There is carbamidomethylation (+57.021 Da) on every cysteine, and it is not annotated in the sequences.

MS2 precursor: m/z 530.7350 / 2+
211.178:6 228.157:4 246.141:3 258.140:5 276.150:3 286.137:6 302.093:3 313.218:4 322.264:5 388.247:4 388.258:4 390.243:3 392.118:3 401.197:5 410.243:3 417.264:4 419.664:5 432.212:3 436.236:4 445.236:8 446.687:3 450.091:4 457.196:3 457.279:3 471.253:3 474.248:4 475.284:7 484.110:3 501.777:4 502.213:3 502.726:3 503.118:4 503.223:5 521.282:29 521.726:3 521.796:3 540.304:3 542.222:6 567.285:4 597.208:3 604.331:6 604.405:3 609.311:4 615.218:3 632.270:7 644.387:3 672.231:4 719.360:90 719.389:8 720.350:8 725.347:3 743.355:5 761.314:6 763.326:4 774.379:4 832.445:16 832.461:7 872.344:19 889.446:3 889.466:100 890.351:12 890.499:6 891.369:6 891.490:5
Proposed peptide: GLEEY(ph)LEK
Confidence: 90%
Other candidates: n/a
PTMs: phosphorylation on Y5; Elemental formula: C44H70N9O19P; Calculated monoisotopic mass: 1059.4526 Da; Error: +2.7 ppm; Matched intensity: 12%; Bond coverage: 6 of 7; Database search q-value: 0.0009; Protein's organism: Homo sapiens; Measured neutral mass: 1059.455 Da
What each peak is:
y_2-18	258.140
y_2	276.150
y_7^2	502.213
prec-18^2	521.726
y_4	632.270
b_5	672.231
y_5	761.314
y_6-18	872.344
y_6	890.351
Likely co-fragmented peptide: GLGLDESGLAK (2+), giving y_5 475.284, y_6 604.331, y_7 719.360, y_8 832.445, y_9 889.466

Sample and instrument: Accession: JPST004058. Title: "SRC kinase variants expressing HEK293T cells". In terms of species, the sample is from Homo sapiens. Sample details: strain: HEK293T; material: cell lysate; extract: TiO2 phosphopeptide enrichment. Protease: trypsin.